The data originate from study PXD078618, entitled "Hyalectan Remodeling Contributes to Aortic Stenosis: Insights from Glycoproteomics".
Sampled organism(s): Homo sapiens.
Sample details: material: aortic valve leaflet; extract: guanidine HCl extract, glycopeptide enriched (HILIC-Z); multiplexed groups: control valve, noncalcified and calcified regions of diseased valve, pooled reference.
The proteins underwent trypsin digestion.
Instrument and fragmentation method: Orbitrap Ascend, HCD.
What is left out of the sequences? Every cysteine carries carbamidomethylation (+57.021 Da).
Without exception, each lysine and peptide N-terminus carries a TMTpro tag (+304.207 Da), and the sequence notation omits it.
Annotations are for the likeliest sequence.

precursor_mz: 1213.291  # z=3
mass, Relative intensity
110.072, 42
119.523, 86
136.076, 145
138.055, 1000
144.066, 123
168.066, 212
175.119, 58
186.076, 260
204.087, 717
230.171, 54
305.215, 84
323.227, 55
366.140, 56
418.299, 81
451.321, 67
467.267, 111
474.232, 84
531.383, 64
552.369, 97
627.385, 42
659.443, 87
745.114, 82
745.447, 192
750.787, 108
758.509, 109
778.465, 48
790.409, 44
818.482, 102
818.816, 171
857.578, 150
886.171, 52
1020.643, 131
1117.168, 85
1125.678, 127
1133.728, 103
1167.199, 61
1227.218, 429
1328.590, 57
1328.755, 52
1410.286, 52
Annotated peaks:
mz,ion
451.321,y1 +K
552.369,y2 +T
418.299,b1 +L
531.383,b2 +L
659.443,b3 +Q
758.509,b4 +V
857.578,b5 +V
1020.643,b6 +Y
1133.728,b7 +L
627.385,b8-NH3²⁺
138.055,HexNAc fragment oxonium
144.066,HexNAc fragment oxonium
168.066,HexNAc-2H2O oxonium
186.076,HexNAc-H2O oxonium
204.087,HexNAc oxonium
366.140,HexHexNAc oxonium
750.787,Y0³⁺
818.482,Y1³⁺
886.171,Y2³⁺
1125.678,Y0²⁺
1227.218,Y1²⁺
1328.755,Y2²⁺
110.072,imm(H)
136.076,imm(Y)
305.215,intact tag
818.816,Y1³⁺ M+1
Candidate: LLQVVYLHSNNITK carrying about 1388 Da of N-glycan of unsettled composition
Conf.: high, 90%